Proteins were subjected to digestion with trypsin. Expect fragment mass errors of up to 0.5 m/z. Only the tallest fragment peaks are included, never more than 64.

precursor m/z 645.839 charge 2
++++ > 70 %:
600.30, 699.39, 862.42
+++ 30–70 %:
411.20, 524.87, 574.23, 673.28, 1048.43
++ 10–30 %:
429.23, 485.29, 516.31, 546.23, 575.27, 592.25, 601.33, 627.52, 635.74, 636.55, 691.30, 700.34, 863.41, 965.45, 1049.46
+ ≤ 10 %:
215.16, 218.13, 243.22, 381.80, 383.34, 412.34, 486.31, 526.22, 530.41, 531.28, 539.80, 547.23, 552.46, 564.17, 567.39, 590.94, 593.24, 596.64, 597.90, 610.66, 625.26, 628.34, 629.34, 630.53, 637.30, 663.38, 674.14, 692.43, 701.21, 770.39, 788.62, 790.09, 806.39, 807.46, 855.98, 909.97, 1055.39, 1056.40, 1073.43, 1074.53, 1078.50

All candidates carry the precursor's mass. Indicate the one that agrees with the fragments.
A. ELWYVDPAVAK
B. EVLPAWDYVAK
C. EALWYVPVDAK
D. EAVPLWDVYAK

Which one? A, ELWYVDPAVAK. Count the b and y ions that match: 13 for A, 2 for B, 5 for C and 4 for D.

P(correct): 99%
Peak labels:
* 600.30 = y6
* 699.39 = y7
* 862.42 = y8
* 524.87 = y9^2
* 574.23 = b4-H2O
* 411.20 = b3-H2O
* 673.28 = b5-H2O
* 1048.43 = y9
* 863.41 = y8 isotope
* 700.34 = y7 isotope
* 485.29 = y5
* 601.33 = y6 isotope
* 691.30 = b5
* 429.23 = b3
* 575.27 = b4-H2O isotope
* 592.25 = b4
* 1049.46 = y9 isotope
* 674.14 = b5-H2O isotope
* 806.39 = b6
* 1055.39 = b9-H2O
* 1073.43 = b9
* 412.34 = b3-H2O isotope
* 564.17 = a4
* 218.13 = y2
* 486.31 = y5 isotope
* 593.24 = b4 isotope
* 1056.40 = b9-H2O isotope
* 215.16 = a2
* 692.43 = b5 isotope
* 663.38 = a5
* 1074.53 = b9 isotope
* 807.46 = b6 isotope